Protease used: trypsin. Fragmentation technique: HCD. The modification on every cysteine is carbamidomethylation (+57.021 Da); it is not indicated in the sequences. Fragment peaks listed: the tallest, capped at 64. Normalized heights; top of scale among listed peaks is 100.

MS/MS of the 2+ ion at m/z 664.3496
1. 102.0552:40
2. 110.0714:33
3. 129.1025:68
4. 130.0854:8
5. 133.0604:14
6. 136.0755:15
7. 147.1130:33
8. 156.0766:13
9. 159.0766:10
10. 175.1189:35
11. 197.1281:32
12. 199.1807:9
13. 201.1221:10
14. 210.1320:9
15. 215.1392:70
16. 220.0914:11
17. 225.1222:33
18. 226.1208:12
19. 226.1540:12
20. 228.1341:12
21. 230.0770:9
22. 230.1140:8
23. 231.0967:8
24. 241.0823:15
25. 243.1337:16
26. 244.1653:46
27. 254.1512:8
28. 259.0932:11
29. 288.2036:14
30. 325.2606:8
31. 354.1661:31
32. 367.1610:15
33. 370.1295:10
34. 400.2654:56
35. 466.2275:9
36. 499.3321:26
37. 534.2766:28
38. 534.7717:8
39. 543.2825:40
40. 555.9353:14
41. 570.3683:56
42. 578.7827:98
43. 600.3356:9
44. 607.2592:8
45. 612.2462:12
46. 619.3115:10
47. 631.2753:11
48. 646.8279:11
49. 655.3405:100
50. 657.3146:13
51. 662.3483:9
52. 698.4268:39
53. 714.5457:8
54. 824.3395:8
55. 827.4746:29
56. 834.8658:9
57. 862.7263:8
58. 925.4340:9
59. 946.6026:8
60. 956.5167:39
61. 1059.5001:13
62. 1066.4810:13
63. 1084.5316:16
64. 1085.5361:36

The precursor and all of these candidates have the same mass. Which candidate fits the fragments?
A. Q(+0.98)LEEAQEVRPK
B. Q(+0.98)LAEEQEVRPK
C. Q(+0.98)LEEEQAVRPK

The answer is Q(+0.98)LEEEQAVRPK, option C. Matched b and y fragment ions: 9 for A, 7 for B and 11 for C.

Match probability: 99%
Assignments: a1 (102.0552) | y1-H2O (129.1025) | y1-NH3 (130.0854) | y1 (147.1130) | a2 (215.1392) | b2-H2O (225.1222) | y2-H2O (226.1540) | internal EE-CO (231.0967) | internal EE-H2O (241.0823) | b2 (243.1337) | y2 (244.1653) | internal EE (259.0932) | b3-H2O (354.1661) | y3 (400.2654) | y4 (499.3321) | y9-H2O(2+) (534.2766) | y9-NH3(2+) (534.7717) | y9(2+) (543.2825) | y5 (570.3683) | b5-H2O (612.2462) | precursor-H2O(2+) (655.3405) | y6 (698.4268) | y7 (827.4746) | y8 (956.5167) | b9 (1084.5316)